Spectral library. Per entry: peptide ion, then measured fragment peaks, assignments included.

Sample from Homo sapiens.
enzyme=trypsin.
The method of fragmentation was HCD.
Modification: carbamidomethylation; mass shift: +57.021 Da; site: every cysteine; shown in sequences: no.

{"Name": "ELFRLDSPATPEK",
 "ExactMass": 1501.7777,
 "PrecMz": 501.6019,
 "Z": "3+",
 "moz": [102.055, 115.087, 120.081, 129.102, 130.086, 143.082, 147.113, 169.097, 185.165, 197.129, 199.108, 215.139, 227.103, 229.119, 270.145, 276.155, 312.671, 321.676, 373.208, 385.219, 447.746, 472.254, 474.256, 527.283, 528.293, 532.287, 545.293, 583.290, 606.806, 624.336, 630.833, 641.378, 642.345, 712.334, 729.377, 756.404, 815.440, 825.425, 843.437, 861.449],
 "abundance": [9, 15, 100, 22, 19, 8, 35, 10, 8, 27, 10, 30, 18, 11, 8, 9, 11, 50, 82, 19, 9, 8, 32, 13, 54, 14, 25, 14, 10, 8, 33, 11, 45, 15, 14, 63, 8, 14, 38, 8],
 "ann": ["a1", "", "immonium F", "y1-H2O", "y1-NH3", "", "y1", "int(PA)", "", "", "int(TP)", "a2", "int(PE)", "y4-NH3++", "int(PAT)", "y2", "y6-H2O++", "y6++", "y3", "int(RLD)", "", "int(RLDS)", "y4", "y5-H2O", "b4-H2O", "int(FRLD)", "y5", "", "", "y6-H2O", "y11++", "b5-H2O", "y6", "", "y7", "b6-H2O", "", "", "b7-H2O", "b7"]}
Reliability: 0.99

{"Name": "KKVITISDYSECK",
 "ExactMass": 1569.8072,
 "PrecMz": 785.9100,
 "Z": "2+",
 "moz": [101.108, 102.055, 112.077, 129.102, 130.086, 133.043, 136.076, 147.113, 155.081, 171.076, 183.149, 187.144, 197.165, 210.160, 215.139, 222.160, 238.155, 239.185, 240.170, 257.197, 289.132, 307.143, 338.254, 356.264, 369.250, 418.173, 436.188, 469.348, 523.217, 570.396, 667.286, 683.482, 686.282, 801.305, 888.342, 1001.420, 1102.475, 1215.557, 1314.615, 1520.642],
 "abundance": [11, 4, 4, 100, 12, 4, 14, 10, 5, 10, 12, 4, 13, 9, 5, 13, 4, 4, 6, 20, 13, 46, 5, 19, 4, 5, 4, 9, 13, 5, 4, 4, 27, 11, 37, 12, 22, 20, 13, 4],
 "ann": ["a1", "immonium E", "", "y1-H2O", "y1-NH3", "immonium C(cam)", "immonium Y", "y1", "", "", "", "int(IT-CO)", "", "", "int(IT)", "", "", "b2-H2O", "b2-NH3", "b2", "y2-H2O", "y2", "b3-H2O", "b3", "", "y3-H2O", "y3", "b4", "y4", "b5", "", "b6", "y5", "y6", "y7", "y8", "y9", "y10", "y11", ""]}
Reliability: 0.99

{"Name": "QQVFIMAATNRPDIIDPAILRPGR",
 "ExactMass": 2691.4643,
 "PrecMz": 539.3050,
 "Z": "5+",
 "moz": [120.082, 169.098, 239.115, 240.099, 257.126, 311.174, 329.196, 338.185, 339.168, 356.195, 431.770, 440.283, 458.243, 485.253, 486.240, 497.797, 503.265, 568.334, 581.356, 588.353, 598.336, 599.329, 602.016, 610.883, 616.351, 619.692, 625.695, 643.372, 649.374, 655.321, 687.053, 693.055, 694.450, 716.923, 726.358, 747.393, 925.482, 996.519, 1067.557, 1198.597],
 "abundance": [3, 2, 2, 3, 4, 2, 3, 3, 10, 5, 3, 100, 2, 7, 7, 3, 8, 3, 2, 2, 5, 4, 16, 3, 11, 4, 25, 5, 38, 2, 3, 9, 2, 3, 2, 3, 5, 10, 13, 4],
 "ann": ["immonium F", "int(PA)", "b2-H2O", "b2-NH3", "b2", "", "y3", "b3-H2O", "b3-NH3", "b3", "y8-NH3++", "y8++", "", "b4-H2O", "b4-NH3", "y9++", "b4", "y15+++", "y5-NH3", "a5", "b5-H2O", "b5-NH3", "y16+++", "y11++", "b5", "", "y17+++", "", "y18+++", "", "", "y19+++", "", "y13++", "", "b6", "", "", "", ""]}
Reliability: 0.99